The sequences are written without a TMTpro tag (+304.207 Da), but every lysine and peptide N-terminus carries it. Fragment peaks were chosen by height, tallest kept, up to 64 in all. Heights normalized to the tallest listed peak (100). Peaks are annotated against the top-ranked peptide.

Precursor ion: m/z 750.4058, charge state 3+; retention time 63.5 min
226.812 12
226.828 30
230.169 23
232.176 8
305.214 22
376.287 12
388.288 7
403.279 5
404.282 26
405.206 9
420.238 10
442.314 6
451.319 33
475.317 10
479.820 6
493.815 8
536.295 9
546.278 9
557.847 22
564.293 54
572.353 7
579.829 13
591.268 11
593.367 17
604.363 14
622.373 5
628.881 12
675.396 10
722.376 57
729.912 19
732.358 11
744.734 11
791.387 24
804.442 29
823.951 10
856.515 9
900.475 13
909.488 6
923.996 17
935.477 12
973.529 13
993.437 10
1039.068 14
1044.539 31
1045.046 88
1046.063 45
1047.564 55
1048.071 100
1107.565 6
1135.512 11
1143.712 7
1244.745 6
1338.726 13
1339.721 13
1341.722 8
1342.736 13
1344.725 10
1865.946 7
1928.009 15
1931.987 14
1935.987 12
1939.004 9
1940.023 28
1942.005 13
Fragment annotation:
* 405.206 = y3 +TER
* 591.268 = y5 +GE
* 791.387 = y7 +TV
* 993.437 = y9 +SD
* 1135.512 = y11 +AA
* 493.815 = b6²⁺
* 557.847 = b7²⁺ +Q
* 593.367 = b8²⁺ +A
* 628.881 = b9²⁺ +A
* 729.912 = b11²⁺ +SD
* 973.529 = b16²⁺
* 856.515 = b5-NH3
* 1928.009 = b16-H2O
* 744.734 = parent-NH3³⁺
* 305.214 = tag ion
Putative IDs:
1. LRELGIQAASDTVGETER (very likely, 90%)
Monoisotopic mass: 2248.1984 Da
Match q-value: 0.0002
Order not fixed by the main ion series: L1-I6, S10-D11, T12-V13, G14-E15, E17-R18

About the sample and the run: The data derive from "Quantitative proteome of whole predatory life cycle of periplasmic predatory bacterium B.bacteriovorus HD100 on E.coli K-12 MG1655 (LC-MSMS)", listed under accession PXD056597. In terms of species, the sample is from Bdellovibrio bacteriovorus HD100. Conditions of this sample: strain: HD100 and K-12 MG1655; material: cell pellet; genotype: wild type; medium: Ca/HEPES buffer. The protein sample was treated with trypsin for digestion. Instrument for these spectra: Orbitrap Fusion Lumos.